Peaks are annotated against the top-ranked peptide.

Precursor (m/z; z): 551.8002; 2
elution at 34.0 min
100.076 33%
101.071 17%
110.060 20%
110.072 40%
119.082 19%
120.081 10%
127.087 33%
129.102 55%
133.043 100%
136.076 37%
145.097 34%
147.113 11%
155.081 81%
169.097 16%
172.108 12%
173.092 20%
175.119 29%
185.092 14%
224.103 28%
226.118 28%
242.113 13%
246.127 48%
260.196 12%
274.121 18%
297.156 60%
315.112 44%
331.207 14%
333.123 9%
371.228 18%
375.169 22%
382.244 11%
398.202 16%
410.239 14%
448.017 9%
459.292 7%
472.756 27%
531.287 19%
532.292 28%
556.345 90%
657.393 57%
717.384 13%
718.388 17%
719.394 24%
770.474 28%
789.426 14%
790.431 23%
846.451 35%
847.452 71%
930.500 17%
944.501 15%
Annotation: 101.071: imm(Q); 129.102: y1-18; 133.043: imm(C(cam)); 145.097: a2; 147.113: y1; 155.081: b2-18; 173.092: b2; 260.196: y2; 297.156: internal PAQ; 315.112: b3-18; 333.123: b3; 371.228: y3-17; 375.169: internal TC[Carbamidomethyl]L; 398.202: internal TPAQ; 410.239: internal PAQL; 459.292: y4; 556.345: y5; 657.393: y6; 770.474: y7; 930.500: y8
Suggested sequence: ATC[Carbamidomethyl]LTPAQLK (almost certain, 99%)
Mods: carbamidomethylation on C3; Chemical formula: C47H83N13O15S; Calculated monoisotopic mass: 1101.5852 Da; Error: +0.6 ppm; Backbone bonds with an ion: 7 of 9; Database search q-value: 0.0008; Protein: Phosphate-binding protein (Synpcc7942_2444, Q31KE5); Location: 133-142; Order not shown by the fragments: A1-T2, A7-Q8

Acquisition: Sample: Synechococcus elongatus PCC 7942 = FACHB-805. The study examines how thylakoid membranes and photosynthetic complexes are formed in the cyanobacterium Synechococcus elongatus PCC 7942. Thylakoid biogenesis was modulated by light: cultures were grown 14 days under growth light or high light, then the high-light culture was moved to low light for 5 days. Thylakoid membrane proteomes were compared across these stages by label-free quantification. Recorded for this sample: strain: PCC 7942; material: isolated thylakoid membranes; genotype: wild type; medium: BG11; treatment: growth light (40 µmol photons m-2 s-1); time: 14 days. Proteins were cut into peptides with trypsin. Data acquired on Q Exactive.